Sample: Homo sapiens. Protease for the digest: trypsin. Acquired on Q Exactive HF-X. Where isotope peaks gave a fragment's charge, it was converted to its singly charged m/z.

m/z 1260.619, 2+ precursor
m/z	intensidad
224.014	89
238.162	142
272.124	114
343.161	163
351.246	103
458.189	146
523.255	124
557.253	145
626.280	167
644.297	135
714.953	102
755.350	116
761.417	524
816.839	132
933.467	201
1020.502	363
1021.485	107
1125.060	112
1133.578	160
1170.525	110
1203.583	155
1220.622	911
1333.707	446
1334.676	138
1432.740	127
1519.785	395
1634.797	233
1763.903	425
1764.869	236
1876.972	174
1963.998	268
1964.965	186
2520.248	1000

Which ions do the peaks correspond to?
- y2, 238.162
- b3, 272.124
- b4, 343.161
- y3, 351.246
- b5, 458.189
- b6, 557.253
- b7-H2O, 626.280
- b7, 644.297
- y6, 761.417
- y8, 933.467
- y9, 1020.502
- y21++, 1125.060
- y10, 1133.578
- y11-NH3, 1203.583
- y11, 1220.622
- y12, 1333.707
- y13, 1432.740
- y14, 1519.785
- y15, 1634.797
- y16, 1763.903
- y17, 1876.972
- y18, 1963.998
- parent, 2520.248

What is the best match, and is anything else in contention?
DGVADVSIEDSVISLSGDHC[+57.0215]IIGR[+6.0201], very strong

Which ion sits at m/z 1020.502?
m/z 1020.502 = y9; the last 9 residues (SGDHCIIGR), charge 1+.

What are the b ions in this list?
b3, b4, b5, b6 and b7.

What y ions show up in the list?
y2, y3, y6, y8, y9, y10, y11, y12, y13, y14, y15, y16, y17, y18 and y21.

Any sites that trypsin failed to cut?
None were missed.